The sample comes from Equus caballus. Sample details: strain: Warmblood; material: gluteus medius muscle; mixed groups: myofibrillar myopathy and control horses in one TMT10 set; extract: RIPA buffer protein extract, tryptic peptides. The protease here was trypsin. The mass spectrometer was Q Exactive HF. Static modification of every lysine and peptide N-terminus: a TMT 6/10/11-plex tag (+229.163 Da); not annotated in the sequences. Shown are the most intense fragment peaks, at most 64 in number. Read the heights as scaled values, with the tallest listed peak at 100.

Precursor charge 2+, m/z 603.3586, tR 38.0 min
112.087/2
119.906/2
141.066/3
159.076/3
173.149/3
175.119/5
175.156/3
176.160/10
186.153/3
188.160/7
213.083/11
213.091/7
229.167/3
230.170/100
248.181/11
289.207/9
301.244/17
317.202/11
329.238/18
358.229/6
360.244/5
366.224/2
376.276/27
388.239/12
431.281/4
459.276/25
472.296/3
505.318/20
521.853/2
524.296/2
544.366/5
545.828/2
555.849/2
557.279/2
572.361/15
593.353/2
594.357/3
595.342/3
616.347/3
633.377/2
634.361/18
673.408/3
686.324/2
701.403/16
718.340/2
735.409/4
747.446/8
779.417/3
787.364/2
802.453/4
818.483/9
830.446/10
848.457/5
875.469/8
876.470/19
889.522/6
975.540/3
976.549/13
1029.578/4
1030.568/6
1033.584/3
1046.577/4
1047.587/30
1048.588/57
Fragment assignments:
- y(1), 376.276
- y(2), 505.318
- y(3), 634.361
- y(4), 747.446
- y(5), 818.483
- y(6), 889.522
- b(1), 317.202
- b(2), 388.239
- b(3), 459.276
- b(4), 572.361
- b(5), 701.403
- b(6), 830.446
- y(3)-H2O, 616.347
- a(1), 289.207
- a(2), 360.244
- a(3), 431.281
- a(4), 544.366
- a(5), 673.408
- a(6), 802.453
- p-H2O++, 594.357
- intact tag, 230.170
What it could be:
  SAAIEEK - 99%
Formula: C47[13C]8H94N10[15N]2O17 | Mass error: -3.5 ppm | Matched intensity: 51% | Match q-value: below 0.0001 | Protein: Titin (TTN, A0A5F5PKC5) | Position in protein: 33432-33438 | Measured neutral mass: 1204.703 Da | Order not shown by the fragments: none